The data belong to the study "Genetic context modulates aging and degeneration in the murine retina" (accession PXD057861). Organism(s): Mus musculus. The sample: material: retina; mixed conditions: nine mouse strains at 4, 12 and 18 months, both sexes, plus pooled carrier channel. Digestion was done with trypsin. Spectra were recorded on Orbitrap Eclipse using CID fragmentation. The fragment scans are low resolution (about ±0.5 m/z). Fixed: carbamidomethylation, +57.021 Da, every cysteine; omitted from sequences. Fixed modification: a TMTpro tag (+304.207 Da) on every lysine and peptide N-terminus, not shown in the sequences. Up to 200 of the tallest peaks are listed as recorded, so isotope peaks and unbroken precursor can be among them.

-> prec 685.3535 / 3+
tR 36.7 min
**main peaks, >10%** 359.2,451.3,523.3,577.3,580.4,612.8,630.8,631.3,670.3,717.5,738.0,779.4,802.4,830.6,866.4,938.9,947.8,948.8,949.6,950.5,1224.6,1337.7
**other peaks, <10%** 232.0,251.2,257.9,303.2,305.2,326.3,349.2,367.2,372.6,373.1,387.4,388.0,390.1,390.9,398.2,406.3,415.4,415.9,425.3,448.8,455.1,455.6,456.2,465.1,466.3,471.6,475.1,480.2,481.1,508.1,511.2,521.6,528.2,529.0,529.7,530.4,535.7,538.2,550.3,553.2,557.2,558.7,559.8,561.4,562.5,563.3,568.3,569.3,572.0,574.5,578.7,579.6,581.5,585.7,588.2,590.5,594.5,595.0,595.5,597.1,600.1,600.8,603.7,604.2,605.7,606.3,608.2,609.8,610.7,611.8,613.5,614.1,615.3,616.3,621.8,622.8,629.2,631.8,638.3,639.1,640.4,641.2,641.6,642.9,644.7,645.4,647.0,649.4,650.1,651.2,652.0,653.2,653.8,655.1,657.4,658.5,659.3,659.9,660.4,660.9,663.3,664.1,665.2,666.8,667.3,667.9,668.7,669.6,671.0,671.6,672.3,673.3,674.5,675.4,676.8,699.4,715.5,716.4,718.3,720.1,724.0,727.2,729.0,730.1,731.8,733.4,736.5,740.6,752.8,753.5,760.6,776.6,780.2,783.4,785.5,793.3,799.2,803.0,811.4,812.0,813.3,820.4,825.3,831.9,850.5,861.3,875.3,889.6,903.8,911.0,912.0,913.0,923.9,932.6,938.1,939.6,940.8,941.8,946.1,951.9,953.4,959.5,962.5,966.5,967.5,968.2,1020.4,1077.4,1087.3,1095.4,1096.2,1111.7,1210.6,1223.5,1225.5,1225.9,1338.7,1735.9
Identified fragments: 451.3 y1; 580.4 y2; 717.5 y3; 359.2 y3 2+; 830.6 y4; 595.0 y7 2+; 779.4 b4; 866.4 b5; 967.5 b6; 1224.6 b8; 612.8 b8 2+; 1337.7 b9; 802.4 b11 2+; 738.0 y10 2+ or b10 2+; 581.5 y2 isotope; 718.3 y3 isotope; 1225.5 b8 isotope; 1338.7 b9 isotope
Ranked matches: {"CDAQSTQEIHEK": 0.99}
PTMs: only the fixed ones; Calculated mass: 2053.0395 Da; Precursor mass error: -0.4 ppm; Matched intensity: 32%; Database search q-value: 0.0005; Specificity: one end was not made by the enzyme; Residues the ladder does not order: C1-Q4, Q7-E8